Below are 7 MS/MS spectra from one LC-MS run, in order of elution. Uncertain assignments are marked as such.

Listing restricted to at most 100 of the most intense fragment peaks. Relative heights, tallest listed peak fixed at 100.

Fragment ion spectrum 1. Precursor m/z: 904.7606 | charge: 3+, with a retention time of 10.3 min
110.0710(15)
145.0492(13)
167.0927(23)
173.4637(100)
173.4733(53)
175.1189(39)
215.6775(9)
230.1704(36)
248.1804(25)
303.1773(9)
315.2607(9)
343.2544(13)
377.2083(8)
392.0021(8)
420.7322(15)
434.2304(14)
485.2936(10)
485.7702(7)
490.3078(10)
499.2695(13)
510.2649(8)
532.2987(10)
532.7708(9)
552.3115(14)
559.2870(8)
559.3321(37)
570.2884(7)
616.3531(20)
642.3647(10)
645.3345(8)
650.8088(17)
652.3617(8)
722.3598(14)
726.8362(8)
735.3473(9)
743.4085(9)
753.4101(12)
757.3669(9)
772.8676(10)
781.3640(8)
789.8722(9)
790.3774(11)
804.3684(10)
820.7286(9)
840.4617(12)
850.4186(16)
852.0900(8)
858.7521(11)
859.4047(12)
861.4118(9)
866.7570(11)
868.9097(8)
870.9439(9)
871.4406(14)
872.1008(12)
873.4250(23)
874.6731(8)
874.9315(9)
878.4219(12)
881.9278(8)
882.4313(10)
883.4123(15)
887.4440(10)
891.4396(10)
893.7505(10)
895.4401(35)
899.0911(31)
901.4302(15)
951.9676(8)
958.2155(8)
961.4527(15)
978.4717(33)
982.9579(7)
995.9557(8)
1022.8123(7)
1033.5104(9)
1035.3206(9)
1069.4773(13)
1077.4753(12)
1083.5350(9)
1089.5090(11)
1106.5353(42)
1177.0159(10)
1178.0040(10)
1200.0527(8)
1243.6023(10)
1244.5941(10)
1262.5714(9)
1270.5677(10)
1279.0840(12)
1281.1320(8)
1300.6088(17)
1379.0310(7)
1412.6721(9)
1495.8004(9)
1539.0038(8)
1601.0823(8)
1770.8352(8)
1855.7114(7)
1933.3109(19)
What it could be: {"(+229.16)-ITDGHNNTQSDH(+57.02)QQQYQQQR": "likely"}
Ions assigned: {"immonium H": 110.0710, "y(1)": 175.1189, "cleaved tag": 230.1704, "y(2)": 303.1773, "a(1)": 315.2607, "b(1)": 343.2544, "b(5)²⁺": 377.2083, "b(6)²⁺": 434.2304, "b(8)-H2O²⁺": 532.7708, "y(4)": 559.2870, "b(3)": 559.3321, "b(4)": 616.3531, "y(9)²⁺": 650.8088, "y(5)": 722.3598, "b(5)": 753.4101, "y(6)": 850.4186, "b(13)-NH3²⁺": 859.4047, "precursor-NH3³⁺": 899.0911, "y(7)-NH3": 961.4527, "y(7)": 978.4717, "b(15)²⁺": 995.9557, "b(16)²⁺": 1077.4753, "y(8)-NH3": 1089.5090, "y(8)": 1106.5353, "y(19)-NH3²⁺": 1177.0159, "y(9)": 1300.6088, "b(11)": 1412.6721}

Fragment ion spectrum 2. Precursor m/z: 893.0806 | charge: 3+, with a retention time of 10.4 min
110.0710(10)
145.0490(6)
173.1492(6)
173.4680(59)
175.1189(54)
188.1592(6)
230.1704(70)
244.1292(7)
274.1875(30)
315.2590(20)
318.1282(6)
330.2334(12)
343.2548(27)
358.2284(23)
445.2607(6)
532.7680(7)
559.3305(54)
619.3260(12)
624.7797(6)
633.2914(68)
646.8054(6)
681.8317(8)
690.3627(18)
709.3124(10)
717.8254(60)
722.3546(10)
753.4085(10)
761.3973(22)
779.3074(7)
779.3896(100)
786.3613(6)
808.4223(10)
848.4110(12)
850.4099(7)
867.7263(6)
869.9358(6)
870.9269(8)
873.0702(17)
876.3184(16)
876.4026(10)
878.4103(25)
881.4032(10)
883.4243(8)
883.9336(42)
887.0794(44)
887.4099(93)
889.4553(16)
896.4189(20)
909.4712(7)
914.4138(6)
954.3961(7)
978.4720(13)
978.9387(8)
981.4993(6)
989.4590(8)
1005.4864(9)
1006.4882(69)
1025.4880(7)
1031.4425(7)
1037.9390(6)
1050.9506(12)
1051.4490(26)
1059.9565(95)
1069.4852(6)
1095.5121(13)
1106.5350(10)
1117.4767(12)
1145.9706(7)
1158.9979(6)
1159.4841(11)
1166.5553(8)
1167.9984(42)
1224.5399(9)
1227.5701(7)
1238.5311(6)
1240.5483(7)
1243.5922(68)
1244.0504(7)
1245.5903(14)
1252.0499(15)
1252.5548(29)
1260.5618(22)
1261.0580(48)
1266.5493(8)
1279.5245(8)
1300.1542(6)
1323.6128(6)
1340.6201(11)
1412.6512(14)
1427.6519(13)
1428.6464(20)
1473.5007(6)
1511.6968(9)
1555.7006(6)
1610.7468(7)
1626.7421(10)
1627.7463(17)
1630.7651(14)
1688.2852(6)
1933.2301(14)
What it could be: {"(+229.16)-ITDGHNNTQSDHQQQYQQQR plus a sodium ion in place of a proton (+21.982 Da), site not determined": "very likely"}
Ions assigned: {"immonium H": 110.0710, "y(1)": 175.1189, "cleaved tag": 230.1704, "a(1)": 315.2590, "b(1)": 343.2548, "b(8)-H2O²⁺": 532.7680, "b(3)": 559.3305, "b(11)-NH3²⁺": 709.3124, "b(11)²⁺": 717.8254, "y(5)": 722.3546, "b(5)": 753.4085, "b(12)²⁺": 786.3613, "y(6)": 850.4099, "precursor-H2O³⁺": 887.0794, "precursor-NH3³⁺": 887.4099, "b(14)²⁺": 914.4138, "y(15)-NH3²⁺": 954.3961, "y(7)": 978.4720, "b(7)": 981.4993, "y(16)²⁺": 1031.4425, "b(16)-H2O²⁺": 1050.9506, "b(16)-NH3²⁺": 1051.4490, "b(16)²⁺": 1059.9565, "y(8)": 1106.5350, "y(18)²⁺": 1117.4767, "y(19)-H2O²⁺": 1158.9979, "y(19)-NH3²⁺": 1159.4841, "y(19)²⁺": 1167.9984, "y(9)": 1243.5922, "b(19)²⁺": 1252.0499, "b(19)²⁺+i": 1252.5548}

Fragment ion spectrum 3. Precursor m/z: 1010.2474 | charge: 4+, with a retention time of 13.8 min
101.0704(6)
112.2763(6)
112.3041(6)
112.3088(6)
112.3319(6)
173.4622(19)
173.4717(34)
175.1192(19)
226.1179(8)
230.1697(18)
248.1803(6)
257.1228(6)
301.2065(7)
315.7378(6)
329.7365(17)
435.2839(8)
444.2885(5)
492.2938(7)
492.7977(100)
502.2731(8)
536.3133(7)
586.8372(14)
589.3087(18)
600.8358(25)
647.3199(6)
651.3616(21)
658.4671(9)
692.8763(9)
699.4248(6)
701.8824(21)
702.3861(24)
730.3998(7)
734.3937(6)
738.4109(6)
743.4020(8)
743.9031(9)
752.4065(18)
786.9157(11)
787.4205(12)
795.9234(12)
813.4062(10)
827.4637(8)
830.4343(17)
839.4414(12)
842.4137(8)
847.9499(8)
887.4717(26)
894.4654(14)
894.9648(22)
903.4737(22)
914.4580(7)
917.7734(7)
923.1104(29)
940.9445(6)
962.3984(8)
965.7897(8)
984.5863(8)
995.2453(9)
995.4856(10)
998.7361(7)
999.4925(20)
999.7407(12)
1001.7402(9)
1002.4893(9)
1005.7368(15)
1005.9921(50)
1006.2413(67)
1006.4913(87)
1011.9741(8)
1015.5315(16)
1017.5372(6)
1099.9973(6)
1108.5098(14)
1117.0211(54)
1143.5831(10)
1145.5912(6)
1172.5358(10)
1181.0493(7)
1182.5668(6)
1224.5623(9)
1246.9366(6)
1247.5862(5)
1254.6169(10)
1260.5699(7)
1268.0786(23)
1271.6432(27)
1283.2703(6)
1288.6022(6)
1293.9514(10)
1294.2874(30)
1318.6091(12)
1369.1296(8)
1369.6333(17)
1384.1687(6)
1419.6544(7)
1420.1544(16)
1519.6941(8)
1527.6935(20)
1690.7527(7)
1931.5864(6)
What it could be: {"(+229.16)-AK(+229.16)PNDSETTTSSQPQQQQSQDQQQGQLSAQQR + a sodium ion in place of a proton (+21.982 Da) (site open)": "very likely"}
Ions assigned: {"immonium Q": 101.0704, "y(1)": 175.1192, "internal QP": 226.1179, "cleaved tag": 230.1697, "internal QQ": 257.1228, "b(1)": 301.2065, "b(2)²⁺": 329.7365, "b(4)²⁺": 435.2839, "b(5)²⁺": 492.7977, "y(4)": 502.2731, "b(6)²⁺": 536.3133, "y(5)": 589.3087, "b(7)²⁺": 600.8358, "b(8)²⁺": 651.3616, "b(2)": 658.4671, "b(9)-H2O²⁺": 692.8763, "b(9)²⁺": 701.8824, "y(6)": 702.3861, "b(10)-H2O²⁺": 743.4020, "b(10)-NH3²⁺": 743.9031, "b(10)²⁺": 752.4065, "b(11)-H2O²⁺": 786.9157, "b(11)-H2O²⁺+i": 787.4205, "b(11)²⁺": 795.9234, "b(12)²⁺": 839.4414, "y(8)": 887.4717, "b(13)-H2O²⁺": 894.4654, "b(13)-NH3²⁺": 894.9648, "b(13)²⁺": 903.4737, "b(5)": 984.5863, "precursor-H2O⁴⁺": 1005.7368, "precursor-NH3⁴⁺": 1005.9921, "precursor-NH3⁴⁺+i": 1006.2413, "precursor-NH3⁴⁺+2i": 1006.4913, "y(9)": 1015.5315, "y(19)-NH3²⁺": 1108.5098, "y(19)²⁺": 1117.0211, "y(10)": 1143.5831, "y(20)-NH3²⁺": 1172.5358, "y(20)²⁺": 1181.0493, "y(21)²⁺": 1224.5623, "y(11)-NH3": 1254.6169, "y(22)²⁺": 1268.0786, "y(11)": 1271.6432, "y(23)²⁺": 1318.6091, "y(24)²⁺": 1369.1296, "y(24)²⁺+i": 1369.6333, "b(21)²⁺": 1384.1687, "y(25)²⁺": 1419.6544, "y(25)²⁺+i": 1420.1544, "y(13)-NH3": 1519.6941, "y(27)²⁺": 1527.6935, "y(30)²⁺": 1690.7527}

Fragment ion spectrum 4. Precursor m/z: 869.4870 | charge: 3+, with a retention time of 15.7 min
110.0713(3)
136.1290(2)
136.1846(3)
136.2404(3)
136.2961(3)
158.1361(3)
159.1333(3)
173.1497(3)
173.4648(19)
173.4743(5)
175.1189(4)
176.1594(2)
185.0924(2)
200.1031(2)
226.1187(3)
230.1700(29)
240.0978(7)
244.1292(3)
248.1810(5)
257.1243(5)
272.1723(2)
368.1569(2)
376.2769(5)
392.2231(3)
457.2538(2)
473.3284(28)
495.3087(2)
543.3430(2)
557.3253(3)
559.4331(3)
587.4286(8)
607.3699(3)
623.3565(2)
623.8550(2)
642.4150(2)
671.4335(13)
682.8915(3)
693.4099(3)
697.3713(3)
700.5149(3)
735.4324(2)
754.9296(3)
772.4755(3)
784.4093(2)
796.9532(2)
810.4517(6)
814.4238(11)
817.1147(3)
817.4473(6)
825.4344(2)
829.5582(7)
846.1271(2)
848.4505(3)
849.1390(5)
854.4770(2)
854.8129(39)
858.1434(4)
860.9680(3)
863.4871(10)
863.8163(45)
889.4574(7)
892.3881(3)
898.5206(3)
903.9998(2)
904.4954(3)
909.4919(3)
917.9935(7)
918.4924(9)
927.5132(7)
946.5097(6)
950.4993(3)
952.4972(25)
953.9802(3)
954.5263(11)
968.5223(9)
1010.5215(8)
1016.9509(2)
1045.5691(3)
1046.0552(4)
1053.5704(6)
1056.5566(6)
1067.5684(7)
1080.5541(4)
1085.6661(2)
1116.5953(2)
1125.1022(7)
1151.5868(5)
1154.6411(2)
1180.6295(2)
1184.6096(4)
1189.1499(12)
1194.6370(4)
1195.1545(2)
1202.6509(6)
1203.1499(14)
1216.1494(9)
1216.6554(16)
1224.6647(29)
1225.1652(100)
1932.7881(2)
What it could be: unassigned

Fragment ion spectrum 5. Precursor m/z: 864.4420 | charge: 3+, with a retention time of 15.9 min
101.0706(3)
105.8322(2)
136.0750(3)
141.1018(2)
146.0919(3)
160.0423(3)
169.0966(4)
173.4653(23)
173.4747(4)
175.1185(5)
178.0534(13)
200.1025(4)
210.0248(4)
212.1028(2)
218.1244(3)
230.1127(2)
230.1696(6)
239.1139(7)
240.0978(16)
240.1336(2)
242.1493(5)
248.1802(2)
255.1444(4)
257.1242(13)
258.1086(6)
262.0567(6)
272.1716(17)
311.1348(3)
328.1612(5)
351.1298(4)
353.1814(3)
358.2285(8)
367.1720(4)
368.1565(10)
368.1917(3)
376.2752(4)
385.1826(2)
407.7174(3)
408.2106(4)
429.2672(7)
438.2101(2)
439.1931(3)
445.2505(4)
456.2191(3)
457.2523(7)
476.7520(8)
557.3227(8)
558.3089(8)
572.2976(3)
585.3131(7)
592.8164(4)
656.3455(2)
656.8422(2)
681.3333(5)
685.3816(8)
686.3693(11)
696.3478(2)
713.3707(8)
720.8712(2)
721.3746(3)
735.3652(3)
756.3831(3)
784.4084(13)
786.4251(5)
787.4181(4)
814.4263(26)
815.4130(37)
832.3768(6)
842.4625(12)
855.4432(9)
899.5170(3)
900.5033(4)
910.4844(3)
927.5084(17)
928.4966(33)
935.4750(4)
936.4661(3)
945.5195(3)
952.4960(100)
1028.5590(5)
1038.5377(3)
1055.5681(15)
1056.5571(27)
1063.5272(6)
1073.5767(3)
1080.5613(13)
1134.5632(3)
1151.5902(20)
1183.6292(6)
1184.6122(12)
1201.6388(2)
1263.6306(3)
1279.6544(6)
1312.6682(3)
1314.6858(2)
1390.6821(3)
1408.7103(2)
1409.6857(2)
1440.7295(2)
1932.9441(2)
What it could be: {"(+229.16)-QAQ(+0.98)QELQQQQAQPAAQQGQPR": "long shot", "(+229.16)-QAQQ(+0.98)ELQQQQAQPAAQQGQPR": "long shot", "(+229.16)-QAQQELQ(+0.98)QQQAQPAAQQGQPR": "long shot", "(+229.16)-QAQQELQQ(+0.98)QQAQPAAQQGQPR": "long shot"}
Ions assigned for the leading candidate: {"immonium Q": 101.0706, "internal PA-CO": 141.1018, "internal PA": 169.0966, "y(1)": 175.1185, "internal QA": 200.1025, "internal Q(+0.98)Q-CO": 230.1127, "cleaved tag": 230.1696, "internal PAA": 240.1336, "internal LQ": 242.1493, "y(2)-NH3": 255.1444, "internal QQ": 257.1242, "internal Q(+0.98)Q": 258.1086, "y(2)": 272.1716, "internal QQA": 328.1612, "b(1)": 358.2285, "internal AQPA": 368.1917, "internal QQQ": 385.1826, "b(2)": 429.2672, "internal QQQA": 456.2191, "y(4)": 457.2523, "y(9)²⁺": 476.7520, "b(3)": 558.3089, "y(5)": 585.3131, "b(4)": 686.3693, "y(6)-NH3": 696.3478, "y(6)": 713.3707, "y(7)": 784.4084, "a(5)": 787.4181, "b(5)": 815.4130, "y(8)": 855.4432, "a(6)": 900.5033, "b(6)-H2O": 910.4844, "b(6)": 928.4966, "y(9)-NH3": 935.4750, "y(9)": 952.4960, "a(7)": 1028.5590, "b(7)-H2O": 1038.5377, "b(7)": 1056.5571, "y(10)-NH3": 1063.5272, "y(10)": 1080.5613, "y(11)-NH3": 1134.5632, "y(11)": 1151.5902, "b(8)": 1184.6122, "y(12)": 1279.6544, "b(9)": 1312.6682, "y(13)-NH3": 1390.6821, "b(10)": 1440.7295}

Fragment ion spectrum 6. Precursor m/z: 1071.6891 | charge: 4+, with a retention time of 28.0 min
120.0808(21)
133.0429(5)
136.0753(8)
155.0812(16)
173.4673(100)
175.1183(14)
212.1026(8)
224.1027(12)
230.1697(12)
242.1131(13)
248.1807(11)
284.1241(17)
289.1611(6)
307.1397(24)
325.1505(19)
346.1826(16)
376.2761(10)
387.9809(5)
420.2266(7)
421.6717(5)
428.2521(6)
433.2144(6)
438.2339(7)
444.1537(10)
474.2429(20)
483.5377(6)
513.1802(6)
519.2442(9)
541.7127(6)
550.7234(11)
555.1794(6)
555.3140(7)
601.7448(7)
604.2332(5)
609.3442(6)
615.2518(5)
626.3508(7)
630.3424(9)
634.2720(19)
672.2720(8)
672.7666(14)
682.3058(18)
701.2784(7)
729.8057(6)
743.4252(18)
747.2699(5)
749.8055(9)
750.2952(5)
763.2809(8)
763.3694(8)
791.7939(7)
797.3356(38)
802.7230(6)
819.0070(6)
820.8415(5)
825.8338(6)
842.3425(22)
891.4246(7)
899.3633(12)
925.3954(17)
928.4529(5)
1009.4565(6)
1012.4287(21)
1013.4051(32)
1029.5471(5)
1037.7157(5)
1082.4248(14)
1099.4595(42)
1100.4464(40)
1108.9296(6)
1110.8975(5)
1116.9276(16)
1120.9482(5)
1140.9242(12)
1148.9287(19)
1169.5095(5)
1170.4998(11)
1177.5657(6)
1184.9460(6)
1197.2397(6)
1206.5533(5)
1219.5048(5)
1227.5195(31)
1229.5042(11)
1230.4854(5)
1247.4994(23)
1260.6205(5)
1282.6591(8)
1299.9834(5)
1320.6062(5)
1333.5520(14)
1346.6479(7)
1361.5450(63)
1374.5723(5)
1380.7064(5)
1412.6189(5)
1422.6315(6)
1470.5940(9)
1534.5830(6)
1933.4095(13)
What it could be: {"(+229.16)-EC(+57.02)YC(+57.02)GNSFNPGSTLVAPGEC(+57.02)SMTC(+57.02)M(+15.99)GASSQYC(+57.02)GAGNR selected as M+1": "very likely", "(+229.16)-EC(+57.02)YC(+57.02)GNSFNPGSTLVAPGEC(+57.02)SM(+15.99)TC(+57.02)MGASSQYC(+57.02)GAGNR selected as M+1": "long shot"}
Cleavages seen: 21 of 36
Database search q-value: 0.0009
Ions assigned for the leading candidate: {"immonium F": 120.0808, "immonium C(cam)": 133.0429, "immonium Y": 136.0753, "internal PG": 155.0812, "y(1)": 175.1183, "internal NP": 212.1026, "internal PGS-H2O": 224.1027, "cleaved tag": 230.1697, "internal PGS": 242.1131, "internal PGE": 284.1241, "y(2)": 289.1611, "y(3)": 346.1826, "internal PGEC(+57.02)": 444.1537, "y(5)": 474.2429, "b(2)": 519.2442, "y(10)-NH3²⁺": 541.7127, "internal PGSTLV": 555.3140, "y(6)": 634.2720, "b(3)": 682.3058, "y(7)": 797.3356, "b(4)": 842.3425, "b(5)": 899.3633, "y(8)": 925.3954, "y(9)": 1012.4287, "b(6)": 1013.4051, "b(7)-H2O": 1082.4248, "y(10)": 1099.4595, "b(7)": 1100.4464, "y(21)-CH4SO²⁺": 1116.9276, "y(21)²⁺": 1148.9287, "y(11)": 1170.4998, "a(8)": 1219.5048, "y(12)": 1227.5195, "b(8)-H2O": 1229.5042, "b(8)-NH3": 1230.4854, "b(8)": 1247.4994, "a(9)": 1333.5520, "b(9)": 1361.5450, "y(14)-CH4SO": 1470.5940, "y(14)": 1534.5830}

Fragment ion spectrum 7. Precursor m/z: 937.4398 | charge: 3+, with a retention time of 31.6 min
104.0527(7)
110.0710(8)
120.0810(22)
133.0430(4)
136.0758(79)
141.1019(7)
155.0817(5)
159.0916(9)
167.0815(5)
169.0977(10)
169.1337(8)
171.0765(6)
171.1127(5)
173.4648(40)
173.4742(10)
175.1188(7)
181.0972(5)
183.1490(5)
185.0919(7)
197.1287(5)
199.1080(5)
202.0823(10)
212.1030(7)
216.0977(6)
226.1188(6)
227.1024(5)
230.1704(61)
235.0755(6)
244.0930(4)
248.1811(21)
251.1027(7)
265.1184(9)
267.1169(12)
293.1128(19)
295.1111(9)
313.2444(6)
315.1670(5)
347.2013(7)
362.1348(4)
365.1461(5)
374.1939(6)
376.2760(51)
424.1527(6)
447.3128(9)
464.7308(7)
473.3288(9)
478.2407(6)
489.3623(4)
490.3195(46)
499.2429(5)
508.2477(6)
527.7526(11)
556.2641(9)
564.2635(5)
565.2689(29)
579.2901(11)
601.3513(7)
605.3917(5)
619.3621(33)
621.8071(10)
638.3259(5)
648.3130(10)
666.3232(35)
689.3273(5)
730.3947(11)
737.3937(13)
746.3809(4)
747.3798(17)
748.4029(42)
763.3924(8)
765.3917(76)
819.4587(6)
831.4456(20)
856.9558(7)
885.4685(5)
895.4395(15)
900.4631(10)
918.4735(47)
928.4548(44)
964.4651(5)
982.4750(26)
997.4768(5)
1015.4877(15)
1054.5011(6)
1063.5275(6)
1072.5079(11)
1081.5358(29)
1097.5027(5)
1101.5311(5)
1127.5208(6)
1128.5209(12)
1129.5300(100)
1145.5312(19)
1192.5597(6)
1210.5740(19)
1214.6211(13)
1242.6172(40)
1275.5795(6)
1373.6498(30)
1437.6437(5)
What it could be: {"(+229.16)-N(+0.98)MTSVYSGGLMYEYSM(+15.99)EENK(+229.16) selected as M+2": "very likely"}
Cleavages seen: 10 of 19
Ions assigned: {"immonium M": 104.0527, "immonium Y": 136.0758, "internal SGG": 202.0823, "cleaved tag": 230.1704, "internal SGGL": 315.1670, "internal YSGG": 365.1461, "y(1)": 376.2760, "internal MYE": 424.1527, "y(2)": 490.3195, "y(7)-H2O²⁺": 564.2635, "y(3)-H2O": 601.3513, "y(3)": 619.3621, "y(4)-H2O": 730.3947, "y(4)": 748.4029, "b(5)": 763.3924, "y(5)-CH4SO": 831.4456, "y(5)": 895.4395, "y(6)-CH4SO": 918.4735, "y(6)-H2O": 964.4651, "y(6)": 982.4750, "y(7)-CH4SO": 1081.5358, "b(9)": 1127.5208, "y(7)-NH3": 1128.5209, "y(7)-NH3+i": 1129.5300, "y(7)": 1145.5312, "y(8)-CH4SO": 1210.5740, "y(9)-CH4SO": 1373.6498, "y(9)": 1437.6437}

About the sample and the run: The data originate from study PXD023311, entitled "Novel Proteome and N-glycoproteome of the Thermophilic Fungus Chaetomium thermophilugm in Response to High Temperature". Derived from Thermochaetoides thermophila. Recorded for this sample: strain: CGMCC 3.17990; material: mycelium; medium: CCM medium; time: 3 days growth; temperature: 30, 50 and 55 °C mixed in one TMT set; fraction: 2. For digestion, trypsin was used. Mass spectrometer Q Exactive Plus, fragmentation HCD.